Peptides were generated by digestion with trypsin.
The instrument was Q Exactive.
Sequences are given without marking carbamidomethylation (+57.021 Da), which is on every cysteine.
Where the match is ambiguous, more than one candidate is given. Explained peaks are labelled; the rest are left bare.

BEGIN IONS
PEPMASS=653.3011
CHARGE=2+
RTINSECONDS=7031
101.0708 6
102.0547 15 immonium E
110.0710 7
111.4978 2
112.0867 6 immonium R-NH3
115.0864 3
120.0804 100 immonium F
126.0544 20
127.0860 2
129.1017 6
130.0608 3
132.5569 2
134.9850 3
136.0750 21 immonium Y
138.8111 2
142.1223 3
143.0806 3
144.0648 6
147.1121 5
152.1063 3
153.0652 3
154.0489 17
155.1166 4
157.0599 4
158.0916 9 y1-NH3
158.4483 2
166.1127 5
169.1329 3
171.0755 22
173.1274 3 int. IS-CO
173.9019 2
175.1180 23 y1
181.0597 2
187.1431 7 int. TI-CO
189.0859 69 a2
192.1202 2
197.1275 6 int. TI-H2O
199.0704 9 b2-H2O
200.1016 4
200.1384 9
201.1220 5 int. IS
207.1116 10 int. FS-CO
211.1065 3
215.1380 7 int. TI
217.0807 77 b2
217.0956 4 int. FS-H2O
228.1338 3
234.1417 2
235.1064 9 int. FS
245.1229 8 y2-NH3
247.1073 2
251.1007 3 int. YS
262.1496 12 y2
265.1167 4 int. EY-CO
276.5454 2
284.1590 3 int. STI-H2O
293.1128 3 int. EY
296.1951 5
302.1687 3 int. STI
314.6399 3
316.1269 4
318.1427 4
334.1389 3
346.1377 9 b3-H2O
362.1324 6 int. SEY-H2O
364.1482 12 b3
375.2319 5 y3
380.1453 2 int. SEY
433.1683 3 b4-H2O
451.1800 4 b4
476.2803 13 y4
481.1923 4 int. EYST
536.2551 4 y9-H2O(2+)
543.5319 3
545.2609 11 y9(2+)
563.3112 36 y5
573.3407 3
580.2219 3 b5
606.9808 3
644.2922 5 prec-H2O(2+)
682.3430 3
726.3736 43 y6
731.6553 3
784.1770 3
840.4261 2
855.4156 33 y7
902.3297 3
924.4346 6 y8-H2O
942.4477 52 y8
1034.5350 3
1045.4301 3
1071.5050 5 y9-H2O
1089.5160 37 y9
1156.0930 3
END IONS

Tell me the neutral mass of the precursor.
It comes to 1304.588 Da, via (m/z − 1.00728) × 2.

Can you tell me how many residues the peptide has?
11 residues in total.

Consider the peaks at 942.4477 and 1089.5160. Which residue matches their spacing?
With a residue mass of 147.0684, phenylalanine (F) matches the gap of 147.0683.

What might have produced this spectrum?
SEFSEYSTISR (confidence 99%)